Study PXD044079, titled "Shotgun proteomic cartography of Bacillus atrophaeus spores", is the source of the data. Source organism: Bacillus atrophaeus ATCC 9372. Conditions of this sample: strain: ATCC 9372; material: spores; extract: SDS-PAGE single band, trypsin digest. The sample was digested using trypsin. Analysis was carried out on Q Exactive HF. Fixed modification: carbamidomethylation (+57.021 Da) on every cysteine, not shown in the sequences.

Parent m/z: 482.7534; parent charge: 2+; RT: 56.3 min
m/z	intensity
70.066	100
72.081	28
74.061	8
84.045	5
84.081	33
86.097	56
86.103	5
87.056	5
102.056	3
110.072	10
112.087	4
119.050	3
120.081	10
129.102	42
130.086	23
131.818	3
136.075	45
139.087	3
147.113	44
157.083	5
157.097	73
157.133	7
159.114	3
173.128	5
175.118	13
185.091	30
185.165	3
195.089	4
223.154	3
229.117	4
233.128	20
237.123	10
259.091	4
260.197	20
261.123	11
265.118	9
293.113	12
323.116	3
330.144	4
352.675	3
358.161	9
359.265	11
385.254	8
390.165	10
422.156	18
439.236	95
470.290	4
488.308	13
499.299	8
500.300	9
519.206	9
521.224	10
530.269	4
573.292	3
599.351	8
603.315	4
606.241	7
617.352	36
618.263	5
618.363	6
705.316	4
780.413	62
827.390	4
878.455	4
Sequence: SPYEEVLK (almost certain, 99%)
Molecular formula: C44H69N9O15
Matched intensity: 82%
Backbone bonds with an ion: 7 of 7
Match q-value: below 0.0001
Protein match: Homoserine dehydrogenase (BATR1942_13955, A0ABM5M0Z4)
Position in protein: 174-181
Organism: Bacillus atrophaeus
Order taken from the database: none
Assignments: P immonium (70.066) | y7++ (439.236) | a2+ (157.097) | y6+ (780.413) | L/I immonium (86.097) | Y immonium (136.075) | y1+ (147.113) | y1-H2O+ (129.102) | y5+ (617.352) | K-NH3 immonium (84.081) | b2+ (185.091) | V immonium (72.081) | y1-NH3+ (130.086) | int(PY-CO) (233.128) | y2+ (260.197) | int(YEE) (422.156) | y4+ (488.308) | int(YE) (293.113) | y3+ (359.265) | int(PY) (261.123) | int(YEEV) (521.224) | int(PYE) (390.165) | int(EEV) (358.161) | int(YE-CO) (265.118) | int(PYEE) (519.206) | b5+ (606.241) | E-H2O immonium (84.045) | int(EV) (229.117) | b3-H2O+ (330.144) | int(EE) (259.091) | E immonium (102.056)